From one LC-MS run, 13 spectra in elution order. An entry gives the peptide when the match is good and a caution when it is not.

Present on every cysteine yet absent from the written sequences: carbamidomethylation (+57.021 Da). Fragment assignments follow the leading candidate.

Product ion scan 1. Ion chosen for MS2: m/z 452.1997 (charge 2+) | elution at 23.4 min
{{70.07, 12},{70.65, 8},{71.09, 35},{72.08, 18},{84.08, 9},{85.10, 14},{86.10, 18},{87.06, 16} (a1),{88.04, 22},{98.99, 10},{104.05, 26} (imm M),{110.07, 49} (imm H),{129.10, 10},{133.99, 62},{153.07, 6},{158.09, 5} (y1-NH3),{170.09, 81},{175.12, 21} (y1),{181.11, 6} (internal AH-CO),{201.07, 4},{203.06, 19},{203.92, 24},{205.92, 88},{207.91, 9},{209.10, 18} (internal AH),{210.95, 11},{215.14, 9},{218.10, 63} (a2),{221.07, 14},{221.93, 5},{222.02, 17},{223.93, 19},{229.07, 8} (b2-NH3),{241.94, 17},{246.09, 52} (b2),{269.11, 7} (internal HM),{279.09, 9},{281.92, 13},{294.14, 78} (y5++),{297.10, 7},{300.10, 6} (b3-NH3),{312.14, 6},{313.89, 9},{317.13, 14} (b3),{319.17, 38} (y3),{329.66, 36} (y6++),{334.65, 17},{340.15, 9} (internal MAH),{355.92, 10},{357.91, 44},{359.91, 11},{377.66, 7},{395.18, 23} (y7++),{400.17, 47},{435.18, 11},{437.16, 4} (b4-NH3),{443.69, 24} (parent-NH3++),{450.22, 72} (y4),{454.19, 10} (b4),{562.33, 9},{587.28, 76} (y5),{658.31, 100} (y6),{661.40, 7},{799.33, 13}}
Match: NMAHMGSR
Confidence: very high
Matched intensity: 50%
Bond coverage: 6 of 7
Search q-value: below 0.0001

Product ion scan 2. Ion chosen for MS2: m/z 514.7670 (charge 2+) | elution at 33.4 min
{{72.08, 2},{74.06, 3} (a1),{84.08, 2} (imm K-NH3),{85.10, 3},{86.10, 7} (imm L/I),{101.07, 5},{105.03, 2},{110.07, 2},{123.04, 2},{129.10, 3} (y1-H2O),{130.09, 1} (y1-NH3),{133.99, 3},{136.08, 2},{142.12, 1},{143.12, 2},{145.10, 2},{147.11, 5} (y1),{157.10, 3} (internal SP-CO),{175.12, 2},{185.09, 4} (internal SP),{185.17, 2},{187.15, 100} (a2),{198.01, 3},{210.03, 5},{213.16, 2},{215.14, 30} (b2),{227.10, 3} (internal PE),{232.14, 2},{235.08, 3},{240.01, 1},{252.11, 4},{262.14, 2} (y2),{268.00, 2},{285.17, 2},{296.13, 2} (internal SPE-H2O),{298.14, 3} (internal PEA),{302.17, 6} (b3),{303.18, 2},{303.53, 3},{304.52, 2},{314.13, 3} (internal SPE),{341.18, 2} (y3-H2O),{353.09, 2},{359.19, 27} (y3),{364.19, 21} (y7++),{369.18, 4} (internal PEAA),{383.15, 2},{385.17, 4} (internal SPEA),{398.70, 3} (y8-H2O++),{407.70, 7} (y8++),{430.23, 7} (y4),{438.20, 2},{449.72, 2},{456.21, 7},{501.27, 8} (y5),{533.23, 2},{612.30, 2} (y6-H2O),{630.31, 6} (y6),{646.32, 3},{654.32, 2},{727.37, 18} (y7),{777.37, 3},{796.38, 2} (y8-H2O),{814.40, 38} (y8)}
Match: TISPEAAPDK
Confidence: very high
Matched intensity: 79%
Bond coverage: 8 of 9
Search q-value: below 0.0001

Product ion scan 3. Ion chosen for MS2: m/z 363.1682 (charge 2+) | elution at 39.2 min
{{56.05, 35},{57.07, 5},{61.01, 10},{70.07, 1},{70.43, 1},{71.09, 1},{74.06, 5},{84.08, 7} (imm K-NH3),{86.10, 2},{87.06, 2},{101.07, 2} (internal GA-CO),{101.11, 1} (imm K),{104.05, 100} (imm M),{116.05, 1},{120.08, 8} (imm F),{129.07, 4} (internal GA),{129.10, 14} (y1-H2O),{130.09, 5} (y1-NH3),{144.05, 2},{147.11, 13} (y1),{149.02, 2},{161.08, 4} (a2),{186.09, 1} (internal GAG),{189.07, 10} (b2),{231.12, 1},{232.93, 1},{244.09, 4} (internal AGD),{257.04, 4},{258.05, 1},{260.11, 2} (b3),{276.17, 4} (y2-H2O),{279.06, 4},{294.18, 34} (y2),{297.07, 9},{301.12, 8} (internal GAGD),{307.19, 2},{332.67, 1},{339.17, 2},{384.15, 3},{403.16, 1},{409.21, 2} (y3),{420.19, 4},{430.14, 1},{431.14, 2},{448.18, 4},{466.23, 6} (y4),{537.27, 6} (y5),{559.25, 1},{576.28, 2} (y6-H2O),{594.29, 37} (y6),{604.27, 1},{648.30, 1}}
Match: MGAGDFK
Confidence: very high
Matched intensity: 71%
Bond coverage: 6 of 6
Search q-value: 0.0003

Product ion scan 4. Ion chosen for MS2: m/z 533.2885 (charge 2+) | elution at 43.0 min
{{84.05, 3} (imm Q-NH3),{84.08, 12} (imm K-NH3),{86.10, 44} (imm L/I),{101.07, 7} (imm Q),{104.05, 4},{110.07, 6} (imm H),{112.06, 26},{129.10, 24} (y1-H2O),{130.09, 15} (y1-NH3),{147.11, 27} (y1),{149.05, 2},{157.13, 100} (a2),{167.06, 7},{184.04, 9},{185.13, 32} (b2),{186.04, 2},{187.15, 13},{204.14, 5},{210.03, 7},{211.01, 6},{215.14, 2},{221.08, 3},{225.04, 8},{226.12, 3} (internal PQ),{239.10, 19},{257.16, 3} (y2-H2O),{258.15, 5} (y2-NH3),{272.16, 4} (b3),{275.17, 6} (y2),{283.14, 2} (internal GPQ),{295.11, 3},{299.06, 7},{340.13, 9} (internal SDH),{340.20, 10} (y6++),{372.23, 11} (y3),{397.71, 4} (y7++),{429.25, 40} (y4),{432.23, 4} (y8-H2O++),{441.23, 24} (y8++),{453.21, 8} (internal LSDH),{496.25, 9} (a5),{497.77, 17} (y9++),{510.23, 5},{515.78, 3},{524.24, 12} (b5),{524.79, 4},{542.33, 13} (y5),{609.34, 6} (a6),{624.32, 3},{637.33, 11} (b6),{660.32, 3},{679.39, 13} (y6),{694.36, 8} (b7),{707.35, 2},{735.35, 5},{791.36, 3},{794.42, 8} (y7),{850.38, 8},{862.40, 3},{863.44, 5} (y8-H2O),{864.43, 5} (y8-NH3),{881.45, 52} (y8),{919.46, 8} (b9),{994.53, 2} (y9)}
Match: ALSDHIGPQK
Confidence: very high
Matched intensity: 78%
Bond coverage: 9 of 9
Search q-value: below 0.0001

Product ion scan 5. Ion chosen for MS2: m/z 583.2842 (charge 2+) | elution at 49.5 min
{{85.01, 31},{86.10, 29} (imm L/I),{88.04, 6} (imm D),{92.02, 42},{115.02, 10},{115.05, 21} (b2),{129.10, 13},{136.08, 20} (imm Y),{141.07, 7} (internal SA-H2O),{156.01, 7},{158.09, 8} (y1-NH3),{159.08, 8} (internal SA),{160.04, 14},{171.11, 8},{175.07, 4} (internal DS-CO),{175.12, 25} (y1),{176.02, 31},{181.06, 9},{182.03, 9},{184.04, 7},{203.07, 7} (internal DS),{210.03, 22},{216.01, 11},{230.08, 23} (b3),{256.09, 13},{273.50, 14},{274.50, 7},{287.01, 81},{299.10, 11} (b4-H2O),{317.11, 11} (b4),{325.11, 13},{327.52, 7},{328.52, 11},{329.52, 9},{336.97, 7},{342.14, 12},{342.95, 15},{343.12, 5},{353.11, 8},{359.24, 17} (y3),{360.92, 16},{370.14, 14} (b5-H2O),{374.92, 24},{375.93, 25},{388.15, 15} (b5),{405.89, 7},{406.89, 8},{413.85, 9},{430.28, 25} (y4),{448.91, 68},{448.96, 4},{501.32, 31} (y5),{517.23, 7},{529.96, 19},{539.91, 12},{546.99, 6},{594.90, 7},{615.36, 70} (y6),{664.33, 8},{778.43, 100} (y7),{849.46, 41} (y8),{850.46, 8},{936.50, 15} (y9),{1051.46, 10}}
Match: GGDSAYNAAALR
Confidence: very high
Matched intensity: 44%
Bond coverage: 9 of 11
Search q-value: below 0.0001

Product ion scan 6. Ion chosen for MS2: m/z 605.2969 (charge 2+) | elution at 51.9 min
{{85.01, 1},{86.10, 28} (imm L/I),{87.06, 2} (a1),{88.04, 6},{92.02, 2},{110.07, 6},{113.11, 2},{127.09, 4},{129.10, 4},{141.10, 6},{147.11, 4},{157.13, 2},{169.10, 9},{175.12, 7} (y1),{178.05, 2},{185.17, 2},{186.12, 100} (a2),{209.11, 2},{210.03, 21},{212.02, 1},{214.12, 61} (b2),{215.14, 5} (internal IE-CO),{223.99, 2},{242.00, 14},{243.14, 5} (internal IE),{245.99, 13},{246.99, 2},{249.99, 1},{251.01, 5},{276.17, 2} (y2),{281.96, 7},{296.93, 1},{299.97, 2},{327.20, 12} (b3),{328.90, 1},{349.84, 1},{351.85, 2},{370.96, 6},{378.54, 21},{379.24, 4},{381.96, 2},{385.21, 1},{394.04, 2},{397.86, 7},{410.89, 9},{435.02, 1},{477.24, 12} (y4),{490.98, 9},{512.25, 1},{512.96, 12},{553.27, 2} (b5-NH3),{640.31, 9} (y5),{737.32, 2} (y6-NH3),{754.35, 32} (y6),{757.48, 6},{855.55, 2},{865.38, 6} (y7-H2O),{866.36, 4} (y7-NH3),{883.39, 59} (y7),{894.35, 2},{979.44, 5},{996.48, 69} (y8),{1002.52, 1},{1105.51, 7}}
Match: NVIENYSNTR
Confidence: very high
Matched intensity: 65%
Bond coverage: 7 of 9
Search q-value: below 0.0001

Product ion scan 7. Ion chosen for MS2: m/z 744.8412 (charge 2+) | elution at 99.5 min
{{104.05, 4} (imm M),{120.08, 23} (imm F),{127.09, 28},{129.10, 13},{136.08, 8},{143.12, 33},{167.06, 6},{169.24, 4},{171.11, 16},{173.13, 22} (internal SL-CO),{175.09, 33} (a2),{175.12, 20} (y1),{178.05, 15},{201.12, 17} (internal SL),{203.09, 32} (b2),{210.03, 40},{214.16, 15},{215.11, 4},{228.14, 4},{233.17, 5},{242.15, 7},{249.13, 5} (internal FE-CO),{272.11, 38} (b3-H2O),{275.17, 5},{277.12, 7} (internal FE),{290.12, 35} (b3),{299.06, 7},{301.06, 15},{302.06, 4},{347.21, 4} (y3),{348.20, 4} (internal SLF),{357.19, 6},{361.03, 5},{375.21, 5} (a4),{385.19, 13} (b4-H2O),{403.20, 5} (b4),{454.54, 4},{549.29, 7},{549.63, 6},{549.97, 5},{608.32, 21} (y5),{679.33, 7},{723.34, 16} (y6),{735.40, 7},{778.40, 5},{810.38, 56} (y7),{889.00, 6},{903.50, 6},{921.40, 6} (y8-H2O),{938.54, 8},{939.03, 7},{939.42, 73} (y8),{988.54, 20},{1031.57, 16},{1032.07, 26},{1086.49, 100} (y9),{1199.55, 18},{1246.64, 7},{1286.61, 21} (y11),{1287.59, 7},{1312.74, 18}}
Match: AMSLFESDFNTAR
Confidence: very high
Matched intensity: 57%
Bond coverage: 9 of 12
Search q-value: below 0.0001

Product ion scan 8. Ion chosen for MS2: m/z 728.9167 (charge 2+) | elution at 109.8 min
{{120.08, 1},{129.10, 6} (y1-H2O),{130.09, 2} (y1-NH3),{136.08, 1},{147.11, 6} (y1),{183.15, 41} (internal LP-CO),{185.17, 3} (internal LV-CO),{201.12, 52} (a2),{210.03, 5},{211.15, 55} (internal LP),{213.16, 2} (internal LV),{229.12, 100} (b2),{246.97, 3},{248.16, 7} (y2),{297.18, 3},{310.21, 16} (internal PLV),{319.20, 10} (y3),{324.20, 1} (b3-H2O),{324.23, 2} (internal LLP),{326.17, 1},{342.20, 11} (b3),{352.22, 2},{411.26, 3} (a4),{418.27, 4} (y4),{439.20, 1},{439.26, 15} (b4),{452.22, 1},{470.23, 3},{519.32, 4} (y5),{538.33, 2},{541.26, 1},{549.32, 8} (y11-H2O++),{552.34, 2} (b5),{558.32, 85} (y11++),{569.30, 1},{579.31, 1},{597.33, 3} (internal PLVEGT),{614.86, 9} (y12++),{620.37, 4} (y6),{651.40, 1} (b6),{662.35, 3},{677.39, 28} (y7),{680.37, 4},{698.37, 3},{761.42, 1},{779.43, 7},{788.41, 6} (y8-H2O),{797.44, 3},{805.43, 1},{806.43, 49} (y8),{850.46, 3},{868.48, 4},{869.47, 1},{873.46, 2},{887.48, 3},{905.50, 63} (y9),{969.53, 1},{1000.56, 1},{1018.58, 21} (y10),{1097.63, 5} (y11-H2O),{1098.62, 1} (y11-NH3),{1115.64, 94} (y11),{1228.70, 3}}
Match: DLLPLVEGTTVATK
Confidence: very high
Matched intensity: 91%
Bond coverage: 12 of 13
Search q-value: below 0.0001

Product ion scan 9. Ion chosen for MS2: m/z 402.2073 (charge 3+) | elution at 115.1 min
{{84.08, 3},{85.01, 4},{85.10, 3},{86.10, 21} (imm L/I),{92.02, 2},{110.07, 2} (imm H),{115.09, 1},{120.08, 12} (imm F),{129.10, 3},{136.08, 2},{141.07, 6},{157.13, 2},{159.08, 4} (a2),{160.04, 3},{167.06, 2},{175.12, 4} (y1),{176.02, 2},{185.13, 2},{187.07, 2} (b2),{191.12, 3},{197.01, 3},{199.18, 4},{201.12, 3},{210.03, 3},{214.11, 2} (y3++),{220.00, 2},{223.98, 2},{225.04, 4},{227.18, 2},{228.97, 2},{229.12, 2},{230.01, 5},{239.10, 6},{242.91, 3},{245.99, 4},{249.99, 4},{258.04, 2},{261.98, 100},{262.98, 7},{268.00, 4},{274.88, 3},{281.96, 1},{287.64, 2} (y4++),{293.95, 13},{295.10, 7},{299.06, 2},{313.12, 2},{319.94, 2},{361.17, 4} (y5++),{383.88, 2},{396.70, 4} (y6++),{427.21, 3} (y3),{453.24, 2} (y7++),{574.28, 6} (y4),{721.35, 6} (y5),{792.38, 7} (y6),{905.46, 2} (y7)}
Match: ADLLAFFHDR
Confidence: moderate
Competing matches: ADLIAFFHDR, very low
I/L variants: identical fragment masses.

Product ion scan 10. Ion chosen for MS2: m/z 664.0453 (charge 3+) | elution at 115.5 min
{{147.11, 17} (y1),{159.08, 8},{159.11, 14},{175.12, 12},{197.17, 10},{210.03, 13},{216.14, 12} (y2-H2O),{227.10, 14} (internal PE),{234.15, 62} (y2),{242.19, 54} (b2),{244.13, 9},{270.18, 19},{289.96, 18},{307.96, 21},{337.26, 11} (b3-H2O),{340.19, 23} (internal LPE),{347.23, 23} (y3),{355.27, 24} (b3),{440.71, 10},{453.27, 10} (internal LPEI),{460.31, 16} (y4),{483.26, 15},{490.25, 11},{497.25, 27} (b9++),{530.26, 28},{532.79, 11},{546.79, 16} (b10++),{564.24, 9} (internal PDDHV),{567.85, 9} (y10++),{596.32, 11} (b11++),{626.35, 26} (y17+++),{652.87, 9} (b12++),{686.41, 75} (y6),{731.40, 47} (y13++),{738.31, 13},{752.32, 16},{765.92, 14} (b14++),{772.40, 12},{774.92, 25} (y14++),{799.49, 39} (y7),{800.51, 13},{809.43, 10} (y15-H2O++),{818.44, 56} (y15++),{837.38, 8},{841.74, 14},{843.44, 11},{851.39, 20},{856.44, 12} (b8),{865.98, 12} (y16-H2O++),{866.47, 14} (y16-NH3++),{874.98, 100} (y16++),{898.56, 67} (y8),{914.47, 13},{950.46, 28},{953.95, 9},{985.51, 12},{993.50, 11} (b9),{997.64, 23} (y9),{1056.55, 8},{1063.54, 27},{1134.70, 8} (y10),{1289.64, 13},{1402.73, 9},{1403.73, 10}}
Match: LKLSSPDDHVVLPEIISK
Confidence: very high
Matched intensity: 67%
Bond coverage: 14 of 17
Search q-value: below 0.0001

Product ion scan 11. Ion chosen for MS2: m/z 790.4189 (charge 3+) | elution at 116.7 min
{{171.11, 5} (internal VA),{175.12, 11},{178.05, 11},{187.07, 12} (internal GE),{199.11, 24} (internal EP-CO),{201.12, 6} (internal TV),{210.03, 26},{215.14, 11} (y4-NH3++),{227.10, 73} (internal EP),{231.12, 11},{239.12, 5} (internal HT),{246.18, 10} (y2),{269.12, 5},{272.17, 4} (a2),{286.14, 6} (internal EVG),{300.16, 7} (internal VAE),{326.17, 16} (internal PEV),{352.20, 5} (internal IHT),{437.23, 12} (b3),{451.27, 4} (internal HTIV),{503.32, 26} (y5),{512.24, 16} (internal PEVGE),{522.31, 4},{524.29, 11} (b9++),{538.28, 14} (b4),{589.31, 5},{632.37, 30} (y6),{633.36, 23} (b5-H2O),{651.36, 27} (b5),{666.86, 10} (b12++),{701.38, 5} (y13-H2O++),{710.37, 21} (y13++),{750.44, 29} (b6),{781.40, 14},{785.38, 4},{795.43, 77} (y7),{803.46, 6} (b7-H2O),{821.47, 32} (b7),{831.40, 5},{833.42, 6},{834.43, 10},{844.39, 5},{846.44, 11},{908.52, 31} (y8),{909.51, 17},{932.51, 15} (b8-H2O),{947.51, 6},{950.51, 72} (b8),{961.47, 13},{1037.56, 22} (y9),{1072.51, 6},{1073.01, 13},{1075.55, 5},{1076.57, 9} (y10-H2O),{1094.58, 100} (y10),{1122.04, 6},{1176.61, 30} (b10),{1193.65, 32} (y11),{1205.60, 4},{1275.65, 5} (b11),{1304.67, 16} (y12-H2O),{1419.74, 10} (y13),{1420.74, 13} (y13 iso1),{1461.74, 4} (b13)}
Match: WIHTIVAEPEVGEIYEGTVVK
Confidence: very high
Matched intensity: 82%
Bond coverage: 15 of 20
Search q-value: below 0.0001

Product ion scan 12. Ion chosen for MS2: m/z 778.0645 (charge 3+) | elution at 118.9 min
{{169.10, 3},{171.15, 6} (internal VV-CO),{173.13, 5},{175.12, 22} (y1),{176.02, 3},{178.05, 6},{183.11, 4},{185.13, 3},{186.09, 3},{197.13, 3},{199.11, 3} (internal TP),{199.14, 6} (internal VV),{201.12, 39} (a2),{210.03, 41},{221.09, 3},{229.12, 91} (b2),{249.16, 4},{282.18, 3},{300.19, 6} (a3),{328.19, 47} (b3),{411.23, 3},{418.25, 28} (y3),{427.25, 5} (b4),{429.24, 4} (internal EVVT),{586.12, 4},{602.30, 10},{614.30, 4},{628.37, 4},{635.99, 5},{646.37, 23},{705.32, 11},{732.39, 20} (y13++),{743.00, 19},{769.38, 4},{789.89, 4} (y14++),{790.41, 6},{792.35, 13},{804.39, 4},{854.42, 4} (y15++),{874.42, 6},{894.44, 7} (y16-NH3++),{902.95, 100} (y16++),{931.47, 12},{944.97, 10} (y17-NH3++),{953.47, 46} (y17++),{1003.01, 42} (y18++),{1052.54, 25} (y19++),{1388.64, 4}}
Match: VEVVTPEDYVGDVIGDLNSRR
Confidence: high
Matched intensity: 71%
Bond coverage: 9 of 20
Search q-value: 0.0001

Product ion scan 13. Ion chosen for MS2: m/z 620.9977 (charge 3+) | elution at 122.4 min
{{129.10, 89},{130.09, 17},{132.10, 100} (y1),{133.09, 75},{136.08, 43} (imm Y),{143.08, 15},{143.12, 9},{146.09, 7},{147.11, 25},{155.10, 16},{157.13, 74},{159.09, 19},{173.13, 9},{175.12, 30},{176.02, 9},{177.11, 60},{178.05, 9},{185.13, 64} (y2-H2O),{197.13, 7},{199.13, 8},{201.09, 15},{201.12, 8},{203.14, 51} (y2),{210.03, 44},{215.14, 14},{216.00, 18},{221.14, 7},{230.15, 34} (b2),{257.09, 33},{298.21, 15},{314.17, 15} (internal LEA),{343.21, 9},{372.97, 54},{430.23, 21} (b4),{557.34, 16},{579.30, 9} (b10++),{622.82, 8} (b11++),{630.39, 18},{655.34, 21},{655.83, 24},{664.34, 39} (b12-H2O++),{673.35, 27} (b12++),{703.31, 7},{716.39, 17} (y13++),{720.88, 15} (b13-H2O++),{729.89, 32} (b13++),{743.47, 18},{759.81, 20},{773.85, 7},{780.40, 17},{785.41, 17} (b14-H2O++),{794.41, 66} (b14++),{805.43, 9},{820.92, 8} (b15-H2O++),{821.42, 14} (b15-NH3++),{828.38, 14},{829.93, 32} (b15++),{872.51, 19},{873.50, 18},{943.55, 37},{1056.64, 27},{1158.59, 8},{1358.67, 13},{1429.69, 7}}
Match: TKAESYLNHLSTLEAAI
Confidence: very high
Matched intensity: 38%
Bond coverage: 9 of 16
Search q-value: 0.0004

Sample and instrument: Digestion enzyme: trypsin. MS/MS acquired on Q Exactive.